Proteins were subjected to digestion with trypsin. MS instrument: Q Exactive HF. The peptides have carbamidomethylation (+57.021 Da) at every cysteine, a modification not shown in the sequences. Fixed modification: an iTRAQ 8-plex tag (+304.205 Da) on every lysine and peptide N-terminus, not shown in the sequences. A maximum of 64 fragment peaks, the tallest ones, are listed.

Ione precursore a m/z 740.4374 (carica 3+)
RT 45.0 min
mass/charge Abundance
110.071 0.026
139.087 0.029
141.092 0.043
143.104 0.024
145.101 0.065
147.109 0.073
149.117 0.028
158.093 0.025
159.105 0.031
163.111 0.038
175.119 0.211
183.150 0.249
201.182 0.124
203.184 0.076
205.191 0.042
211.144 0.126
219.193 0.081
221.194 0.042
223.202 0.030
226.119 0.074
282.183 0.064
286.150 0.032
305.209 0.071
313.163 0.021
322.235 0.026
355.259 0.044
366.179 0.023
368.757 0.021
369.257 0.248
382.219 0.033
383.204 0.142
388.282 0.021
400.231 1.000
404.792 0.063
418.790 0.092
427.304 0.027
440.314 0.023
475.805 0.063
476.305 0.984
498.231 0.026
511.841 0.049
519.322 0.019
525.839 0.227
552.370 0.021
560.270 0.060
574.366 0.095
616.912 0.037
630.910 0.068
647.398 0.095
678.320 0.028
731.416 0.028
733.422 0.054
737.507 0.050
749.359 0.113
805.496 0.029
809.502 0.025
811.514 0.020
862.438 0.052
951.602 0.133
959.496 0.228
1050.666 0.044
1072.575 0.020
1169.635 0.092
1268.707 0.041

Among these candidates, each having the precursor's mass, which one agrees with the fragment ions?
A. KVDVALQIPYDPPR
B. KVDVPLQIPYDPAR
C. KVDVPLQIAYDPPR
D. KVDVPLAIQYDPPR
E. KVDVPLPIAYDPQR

It's E: KVDVPLPIAYDPQR. Matched b and y fragment ions: 10 for A, 14 for B, 14 for C, 14 for D and 18 for E.

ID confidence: 99%
Fragment annotation:
y1-NH3: 158.09
y1: 175.12
int. PL-CO: 183.15
int. PL: 211.14
int. PQ: 226.12
y2-NH3: 286.15
whole tag: 305.21
y6-H2O²⁺: 366.18
b1²⁺: 369.26
y3-H2O: 382.22
y3-NH3: 383.20
y3: 400.23
b2²⁺: 418.79
b3²⁺: 476.31
y4-NH3: 498.23
b4²⁺: 525.84
int. PIAYD: 560.27
b5²⁺: 574.37
b6²⁺: 630.91
y5: 678.32
b1: 737.51
y6: 749.36
y7: 862.44
b3: 951.60
y8: 959.50
b4: 1050.67
y9: 1072.58
y10: 1169.64
y11: 1268.71